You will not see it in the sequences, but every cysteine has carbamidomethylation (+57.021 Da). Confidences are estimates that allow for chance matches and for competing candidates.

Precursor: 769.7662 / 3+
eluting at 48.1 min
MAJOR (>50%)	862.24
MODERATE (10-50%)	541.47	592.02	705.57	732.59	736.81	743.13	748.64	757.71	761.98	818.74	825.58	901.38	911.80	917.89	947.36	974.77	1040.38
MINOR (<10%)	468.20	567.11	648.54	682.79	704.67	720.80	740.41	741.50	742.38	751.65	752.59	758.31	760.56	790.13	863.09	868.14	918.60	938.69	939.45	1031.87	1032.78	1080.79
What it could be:
* Q[+0.9840]VGEAVSILNLTPRAASPIIEK - more likely than not, 65%
* QVGEAVSILN[+0.9840]LTPRAASPIIEK - less likely, 15%
* QVGEAVSILNLTPRAASPIIEK via the M+1 peak - less likely, 5%
Source protein: Large ribosomal subunit protein uL22 (rplV, P42060) | Residues: 28-49 | Precursor neutral mass: 2306.277 Da
Assignments (best match):
| m/z | ion |
|---|---|
| 862.24 | y16 2+ |
| 947.36 | y18 2+ |
| 911.80 | y17 2+ |
| 1040.38 | y20 2+ |
| 592.02 | y11 2+ |
| 705.57 | y13 2+ |
| 818.74 | y15 2+ |
| 541.47 | y10 2+ |
| 761.98 | y14 2+ |
| 468.20 | b5-H2O |
| 648.54 | y12 2+ |

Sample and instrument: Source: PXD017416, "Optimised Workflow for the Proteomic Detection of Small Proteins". The sample derives from Bacillus subtilis subsp. subtilis str. 168. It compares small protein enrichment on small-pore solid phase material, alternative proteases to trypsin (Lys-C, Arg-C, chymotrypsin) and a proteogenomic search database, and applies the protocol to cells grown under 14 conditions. Sample conditions: strain: 168 trp+; material: cells (intracellular proteins); extract: Lys-C digest; method: LTQ Orbitrap Elite, CID. Digest: trypsin. Fragmented by CID. Low-resolution MS/MS; allow 0.5 m/z on fragment masses.